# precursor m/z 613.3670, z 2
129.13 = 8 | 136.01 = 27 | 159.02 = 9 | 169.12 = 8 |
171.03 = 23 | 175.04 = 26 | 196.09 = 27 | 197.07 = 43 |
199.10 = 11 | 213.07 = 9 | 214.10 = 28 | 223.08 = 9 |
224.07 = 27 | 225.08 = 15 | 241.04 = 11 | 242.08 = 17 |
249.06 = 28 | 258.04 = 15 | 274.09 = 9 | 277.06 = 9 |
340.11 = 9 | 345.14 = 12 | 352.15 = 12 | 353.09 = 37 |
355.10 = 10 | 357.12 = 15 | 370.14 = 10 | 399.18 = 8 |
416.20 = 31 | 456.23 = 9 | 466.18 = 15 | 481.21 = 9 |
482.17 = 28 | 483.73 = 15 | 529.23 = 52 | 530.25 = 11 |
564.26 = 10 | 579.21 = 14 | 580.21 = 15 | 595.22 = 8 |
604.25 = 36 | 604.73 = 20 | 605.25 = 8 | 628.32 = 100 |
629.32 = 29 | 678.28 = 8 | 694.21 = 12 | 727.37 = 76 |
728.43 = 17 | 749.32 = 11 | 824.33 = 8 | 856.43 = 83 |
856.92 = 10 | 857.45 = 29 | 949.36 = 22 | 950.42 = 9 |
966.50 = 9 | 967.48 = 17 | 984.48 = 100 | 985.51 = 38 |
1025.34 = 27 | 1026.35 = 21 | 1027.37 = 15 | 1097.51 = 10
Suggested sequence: QLQEVVLAAVR
Confidence: 99%
Modified residues: none; Chemical formula: C54H96N16O16; Theoretical neutral mass: 1224.7190 Da; Matched intensity: 60%; Backbone bonds with an ion: 10 of 10; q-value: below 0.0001; From protein: Transcription antitermination protein NusB (nusB, Q118A6); Location: 31-41; Species: Trichodesmium erythraeum; Residues whose order the peaks leave open: none
Labelled peaks: y1 (175.04) | y2 (274.09) | y3 (345.14) | y4 (416.20) | y5 (529.23) | y6 (628.32) | y7 (727.37) | y8 (856.43) | y9 (984.48) | y10 (1097.51) | b2 (242.08) | b3 (370.14) | y4-NH3 (399.18) | y9-H2O (966.50) | y9-NH3 (967.48) | b2-H2O (224.07) | b3-H2O (352.15) | b3-NH3 (353.09) | b4-H2O (481.21) | b4-NH3 (482.17) | b5-H2O (580.21) | a2 (214.10) | prec-H2O²⁺ (604.25) | y5 13C (530.25) | y6 13C (629.32) | y7 13C (728.43) | y9 13C (985.51)

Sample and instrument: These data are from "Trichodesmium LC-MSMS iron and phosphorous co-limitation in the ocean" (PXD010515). Organism: Trichodesmium erythraeum IMS101. The sample: strain: IMS101. For digestion, trypsin was used. Instrument for these spectra: Orbitrap Fusion. Expect fragment mass errors of up to 0.5 m/z.